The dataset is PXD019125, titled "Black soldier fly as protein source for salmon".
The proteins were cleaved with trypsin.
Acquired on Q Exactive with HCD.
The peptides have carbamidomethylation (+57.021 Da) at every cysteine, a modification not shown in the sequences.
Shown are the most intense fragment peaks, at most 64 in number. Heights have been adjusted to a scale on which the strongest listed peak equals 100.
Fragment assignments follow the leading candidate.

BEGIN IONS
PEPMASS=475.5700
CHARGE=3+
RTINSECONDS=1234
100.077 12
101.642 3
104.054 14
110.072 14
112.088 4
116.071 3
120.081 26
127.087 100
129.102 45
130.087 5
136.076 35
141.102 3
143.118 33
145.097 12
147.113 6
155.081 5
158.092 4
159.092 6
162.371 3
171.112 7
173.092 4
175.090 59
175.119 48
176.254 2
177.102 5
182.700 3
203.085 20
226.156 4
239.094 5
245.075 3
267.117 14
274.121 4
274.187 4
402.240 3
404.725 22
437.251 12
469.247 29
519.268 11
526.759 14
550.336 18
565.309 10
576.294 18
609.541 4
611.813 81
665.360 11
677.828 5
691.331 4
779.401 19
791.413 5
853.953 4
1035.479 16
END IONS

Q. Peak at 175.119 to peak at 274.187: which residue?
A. Here the gap is 99.068, a match for valine (V) with its residue mass of 99.068.

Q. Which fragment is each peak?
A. y1 (175.119); y2 (274.187); y4 (565.309); y6^2 (404.725); y7^2 (469.247); y8^2 (526.759); y9^2 (576.294); y10^2 (611.813); b2 (203.085); b3 (274.121); y1-NH3 (158.092); y6-NH3 (791.413); y8-NH3 (1035.479); a2 (175.090); internal-AV-CO (143.118); internal-AV (171.112); internal-DE (245.075); M immonium (104.054); R-NH3 immonium (112.088); Y immonium (136.076)

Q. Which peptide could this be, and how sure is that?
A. AMAVDESRYQVR, 99%

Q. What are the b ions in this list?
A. b2 and b3.

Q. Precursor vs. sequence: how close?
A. The expected m/z is 475.5699, making the error +0.3 ppm.